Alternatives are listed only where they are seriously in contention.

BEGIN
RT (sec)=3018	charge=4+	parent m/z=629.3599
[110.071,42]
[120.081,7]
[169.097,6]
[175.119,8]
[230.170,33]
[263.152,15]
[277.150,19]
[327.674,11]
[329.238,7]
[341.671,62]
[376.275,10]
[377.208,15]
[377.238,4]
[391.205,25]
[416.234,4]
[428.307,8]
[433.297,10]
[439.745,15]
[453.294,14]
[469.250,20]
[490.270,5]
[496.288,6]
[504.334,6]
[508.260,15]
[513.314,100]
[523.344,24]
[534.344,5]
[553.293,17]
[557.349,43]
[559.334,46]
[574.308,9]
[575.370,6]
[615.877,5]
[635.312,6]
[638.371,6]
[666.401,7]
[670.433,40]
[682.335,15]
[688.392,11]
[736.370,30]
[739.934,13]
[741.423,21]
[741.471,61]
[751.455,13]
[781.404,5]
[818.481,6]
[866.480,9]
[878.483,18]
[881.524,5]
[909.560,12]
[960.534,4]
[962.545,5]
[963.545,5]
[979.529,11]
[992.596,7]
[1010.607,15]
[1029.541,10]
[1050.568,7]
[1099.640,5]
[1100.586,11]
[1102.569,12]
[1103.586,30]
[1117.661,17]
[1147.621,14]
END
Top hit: [TMT6plex]-EGHEVVGVFTIPDK[TMT6plex]DGK[TMT6plex]
Certainty: 99%
Mods: a TMT 6/10/11-plex tag on the N-terminus, a TMT 6/10/11-plex tag on K14 and a TMT 6/10/11-plex tag on K17
Monoisotopic mass: 2513.4098 Da
Explained intensity: 35%
Backbone bonds with an ion: 12 of 16
Protein match: Cytosolic 10-formyltetrahydrofolate dehydrogenase (Aldh1l1, Q8R0Y6)
Protein's organism: Mus musculus
Order not shown by the fragments: E1-G2, V6-G7, P12-D13, K14-D15
Fragment assignments: immonium H 110.071 | immonium F 120.081 | cleaved tag 230.170 | b3 2+ 277.150 | b4 2+ 341.671 | y1 376.275 | b5 2+ 391.205 | b2 416.234 | y2 433.297 | y4 2+ 453.294 | b7 2+ 469.250 | b3 553.293 | y6 2+ 559.334 | y7 2+ 615.877 | y8 2+ 666.401 | b4 682.335 | y9 2+ 739.934 | b5 781.404 | y6 1117.661
Likely also present: [TMT6plex]-VVEIAPATHLDPQLR (3+, m/z 630.03): y1 175.119 | b2 428.307 | y4 513.314 | b3 557.349 | b4 670.433 | y6 741.423 | b5 741.471 | y7 878.483 | b7 909.560 | y8 979.529 | b8 1010.607 | y9 1050.568 | y10 1147.621

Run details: The sample was sourced from Mus musculus. Sample conditions: strain: C57BL/6N; sex: male and female mixed in TMT set. The peptides result from digestion with trypsin. Instrument used: Orbitrap Exploris 240. Fragmentation used: HCD.